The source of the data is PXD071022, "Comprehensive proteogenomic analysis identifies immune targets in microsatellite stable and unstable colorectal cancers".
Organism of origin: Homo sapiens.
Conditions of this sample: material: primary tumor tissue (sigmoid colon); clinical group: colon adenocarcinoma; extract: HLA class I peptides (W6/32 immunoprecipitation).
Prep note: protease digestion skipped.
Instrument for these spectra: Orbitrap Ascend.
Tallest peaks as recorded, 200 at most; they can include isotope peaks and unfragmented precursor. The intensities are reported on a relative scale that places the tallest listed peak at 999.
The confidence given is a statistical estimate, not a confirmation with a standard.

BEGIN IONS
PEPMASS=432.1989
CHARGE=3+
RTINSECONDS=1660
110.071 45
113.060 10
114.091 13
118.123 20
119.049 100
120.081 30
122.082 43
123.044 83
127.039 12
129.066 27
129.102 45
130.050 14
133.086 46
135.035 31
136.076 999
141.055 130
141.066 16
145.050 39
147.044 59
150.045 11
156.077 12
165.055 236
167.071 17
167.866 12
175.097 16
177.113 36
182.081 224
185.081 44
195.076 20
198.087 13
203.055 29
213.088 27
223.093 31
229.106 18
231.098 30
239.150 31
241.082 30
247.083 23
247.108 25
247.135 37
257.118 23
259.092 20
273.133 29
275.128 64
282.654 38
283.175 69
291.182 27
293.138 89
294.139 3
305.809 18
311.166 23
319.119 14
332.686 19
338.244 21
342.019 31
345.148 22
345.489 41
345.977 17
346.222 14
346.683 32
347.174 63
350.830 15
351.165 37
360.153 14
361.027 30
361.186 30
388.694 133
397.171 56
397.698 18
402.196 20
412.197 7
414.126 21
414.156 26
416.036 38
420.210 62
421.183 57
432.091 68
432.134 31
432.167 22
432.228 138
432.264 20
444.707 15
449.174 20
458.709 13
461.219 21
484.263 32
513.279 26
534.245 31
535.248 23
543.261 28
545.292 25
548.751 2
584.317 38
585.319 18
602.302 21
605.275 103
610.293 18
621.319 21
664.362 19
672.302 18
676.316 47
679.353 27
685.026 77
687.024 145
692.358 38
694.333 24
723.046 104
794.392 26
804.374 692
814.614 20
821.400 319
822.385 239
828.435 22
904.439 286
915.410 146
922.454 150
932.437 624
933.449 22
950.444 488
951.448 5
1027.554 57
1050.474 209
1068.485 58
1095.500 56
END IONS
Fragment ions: 182.081: y1 +Y, 345.148: y2 +Y, 672.302: y5 +AQQ, 259.092: b2 +EE, 694.333: b6, 822.385: b7 +Q, 950.444: b8 +Q, 241.082: b2-18, 449.174: b4-18, 605.275: b5-18, 676.316: b6-18, 804.374: b7-18, 932.437: b8-18, 1095.500: b9-18, 231.098: a2, 794.392: a7, 922.454: a8, 484.263: internal RAQQ, 110.071: Imm-H, 136.076: Imm-Y, 951.448: b8 M+1
Candidate: EEAHRAQQYY
Assignment confidence: 99%
Modified residues: none | Formula: C56H79N17O19 | Calculated mass: 1293.5738 Da | Intensity explained: 45% | Protein match: Spectrin beta chain, non-erythrocytic 1 (SPTBN1, Q01082) | Protein's organism: Homo sapiens | Residues whose order the peaks leave open: A3-R5